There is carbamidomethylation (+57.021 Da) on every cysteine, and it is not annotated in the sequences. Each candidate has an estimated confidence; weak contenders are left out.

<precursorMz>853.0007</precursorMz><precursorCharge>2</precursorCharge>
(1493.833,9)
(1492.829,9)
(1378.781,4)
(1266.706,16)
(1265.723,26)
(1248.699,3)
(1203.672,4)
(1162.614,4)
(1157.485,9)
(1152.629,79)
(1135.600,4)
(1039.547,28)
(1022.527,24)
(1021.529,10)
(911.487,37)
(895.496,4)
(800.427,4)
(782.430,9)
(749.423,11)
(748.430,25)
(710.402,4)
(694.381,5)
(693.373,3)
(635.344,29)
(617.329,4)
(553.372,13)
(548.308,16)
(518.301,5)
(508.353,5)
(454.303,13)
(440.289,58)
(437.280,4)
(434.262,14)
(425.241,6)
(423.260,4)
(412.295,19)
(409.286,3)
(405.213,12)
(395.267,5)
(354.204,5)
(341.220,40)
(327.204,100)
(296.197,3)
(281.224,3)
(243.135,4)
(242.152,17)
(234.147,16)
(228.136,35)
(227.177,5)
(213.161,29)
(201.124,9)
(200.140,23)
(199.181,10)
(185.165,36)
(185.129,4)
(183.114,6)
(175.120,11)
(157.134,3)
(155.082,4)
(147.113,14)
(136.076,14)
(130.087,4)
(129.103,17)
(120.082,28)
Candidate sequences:
- VINLILQYLSNSISK	uncertain
- VINLLLQYLSNSISK	uncertain
These differ only by I and L, which have the same mass.
Precursor neutral mass: 1703.987 Da
Ions assigned for the leading candidate:
129.103: y1-18
130.087: y1-17
136.076: imm. Y
147.113: y1
183.114: internal LS-18
185.165: a2
199.181: internal LI-28
200.140: internal IN-28
201.124: internal LS
213.161: b2
227.177: internal LI
228.136: internal IN
234.147: y2
242.152: internal LQ
327.204: b3
341.220: internal INL
405.213: internal LQY
412.295: a4
423.260: b4-17
434.262: y4
440.289: b4
454.303: internal INLI
518.301: internal ILQY
548.308: y5
553.372: b5
617.329: y6-18
635.344: y6
748.430: y7
911.487: y8
1021.529: y9-18
1022.527: y9-17
1039.547: y9
1135.600: y10-17
1152.629: y10
1248.699: y11-17
1265.723: y11
1378.781: y12
1492.829: y13
1493.833: y13 13C

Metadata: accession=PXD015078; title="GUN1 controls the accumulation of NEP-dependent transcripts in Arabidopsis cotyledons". The sample material stems from Arabidopsis thaliana. The sample: strain: Col-0; genotype: wild type; material: seedlings (cotyledons); treatment: none (no lincomycin); time: 6 days after sowing; extract: soluble protein fraction. The proteins underwent trypsin digestion. These spectra were measured on Q Exactive.